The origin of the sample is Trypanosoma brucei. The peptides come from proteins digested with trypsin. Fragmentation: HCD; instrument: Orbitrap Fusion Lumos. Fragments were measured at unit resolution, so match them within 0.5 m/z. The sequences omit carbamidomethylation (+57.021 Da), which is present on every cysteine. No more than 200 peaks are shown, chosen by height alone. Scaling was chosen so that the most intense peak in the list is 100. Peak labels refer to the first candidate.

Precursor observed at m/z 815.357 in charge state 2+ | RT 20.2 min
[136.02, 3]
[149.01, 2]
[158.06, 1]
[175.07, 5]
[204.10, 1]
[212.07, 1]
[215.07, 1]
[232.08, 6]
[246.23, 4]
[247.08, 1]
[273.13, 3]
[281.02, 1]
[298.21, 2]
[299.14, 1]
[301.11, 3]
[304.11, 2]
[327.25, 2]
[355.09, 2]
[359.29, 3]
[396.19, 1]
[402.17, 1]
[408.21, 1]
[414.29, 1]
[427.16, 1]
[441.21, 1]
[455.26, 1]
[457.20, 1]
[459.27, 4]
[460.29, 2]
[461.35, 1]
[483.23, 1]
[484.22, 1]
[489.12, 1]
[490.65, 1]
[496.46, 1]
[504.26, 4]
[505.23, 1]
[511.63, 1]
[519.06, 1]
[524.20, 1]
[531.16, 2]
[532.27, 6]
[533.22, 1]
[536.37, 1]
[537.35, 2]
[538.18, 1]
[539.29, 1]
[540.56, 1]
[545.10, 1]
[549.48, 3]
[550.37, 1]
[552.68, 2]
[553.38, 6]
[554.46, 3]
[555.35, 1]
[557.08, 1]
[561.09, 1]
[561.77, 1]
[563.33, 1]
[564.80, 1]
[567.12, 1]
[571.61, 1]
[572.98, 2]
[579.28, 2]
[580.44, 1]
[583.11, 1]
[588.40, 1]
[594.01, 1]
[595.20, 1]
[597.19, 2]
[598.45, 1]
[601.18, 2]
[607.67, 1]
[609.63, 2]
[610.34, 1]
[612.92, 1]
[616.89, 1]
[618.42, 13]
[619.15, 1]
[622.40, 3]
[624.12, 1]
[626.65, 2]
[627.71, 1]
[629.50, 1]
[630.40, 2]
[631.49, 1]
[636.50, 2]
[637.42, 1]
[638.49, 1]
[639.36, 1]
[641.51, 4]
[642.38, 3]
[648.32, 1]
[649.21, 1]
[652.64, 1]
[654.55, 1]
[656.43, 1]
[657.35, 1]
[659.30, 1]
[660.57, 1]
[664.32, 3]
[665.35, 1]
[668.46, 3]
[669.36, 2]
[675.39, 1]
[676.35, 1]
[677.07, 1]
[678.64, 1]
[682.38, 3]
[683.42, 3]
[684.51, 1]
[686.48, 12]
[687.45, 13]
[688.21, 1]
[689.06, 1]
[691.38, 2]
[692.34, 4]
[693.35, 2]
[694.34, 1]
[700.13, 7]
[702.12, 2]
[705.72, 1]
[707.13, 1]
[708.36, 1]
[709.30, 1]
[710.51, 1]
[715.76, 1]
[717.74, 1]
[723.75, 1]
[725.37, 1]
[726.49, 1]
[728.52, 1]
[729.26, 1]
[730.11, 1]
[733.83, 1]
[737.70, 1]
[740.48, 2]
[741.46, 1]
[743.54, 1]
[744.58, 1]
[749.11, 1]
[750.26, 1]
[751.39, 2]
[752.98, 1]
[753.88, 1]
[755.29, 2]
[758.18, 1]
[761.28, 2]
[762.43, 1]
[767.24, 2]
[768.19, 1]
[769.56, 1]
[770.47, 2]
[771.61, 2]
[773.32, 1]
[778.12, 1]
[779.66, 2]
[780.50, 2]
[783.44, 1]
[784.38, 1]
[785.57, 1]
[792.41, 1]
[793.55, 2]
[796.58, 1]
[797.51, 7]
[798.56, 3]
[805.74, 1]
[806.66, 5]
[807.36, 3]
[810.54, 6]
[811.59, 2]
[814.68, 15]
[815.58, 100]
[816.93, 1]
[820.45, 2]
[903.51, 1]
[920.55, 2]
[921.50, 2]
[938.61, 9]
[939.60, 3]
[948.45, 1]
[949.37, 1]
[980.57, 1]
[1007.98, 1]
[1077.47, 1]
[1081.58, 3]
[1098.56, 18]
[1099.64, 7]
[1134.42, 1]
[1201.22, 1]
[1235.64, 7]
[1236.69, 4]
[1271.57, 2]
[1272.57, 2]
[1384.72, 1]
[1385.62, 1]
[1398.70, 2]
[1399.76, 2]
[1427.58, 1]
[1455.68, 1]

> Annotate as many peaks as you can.
1098.56 y9, 618.42 y10++, 938.61 y8, 1235.64 y10, 700.13 y11++, 1099.64 y9 isotope, 553.38 y5, 232.08 b2, 532.27 b4, 810.54 y7, 806.66 parent-H2O++, 175.07 y1, 692.34 b5, 504.26 a4, 246.23 y2, 1236.69 y10 isotope, 359.29 y3, 682.38 y6, 1081.58 y9-NH3, 664.32 a5, 136.02 immonium Y, 554.46 y5 isotope, 939.60 y8 isotope, 1399.76 y11 isotope, 1398.70 y11, 921.50 y8-NH3, 693.35 b5 isotope, 811.59 y7 isotope, 820.45 b6, 1271.57 b10, 1272.57 b10 isotope, 920.55 y8-H2O, 636.50 b10++, 496.46 y4, 948.45 b7, 204.10 a2, 1077.47 b8, 1455.68 b12, 533.22 b4 isotope, 536.37 y5-NH3, 1134.42 b9, 949.37 b7 isotope

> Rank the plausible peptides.
ACYHCQQEGHIAR
Conf.: almost certain
Lower-ranked matches: -

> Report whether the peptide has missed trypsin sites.
Missed sites: 0.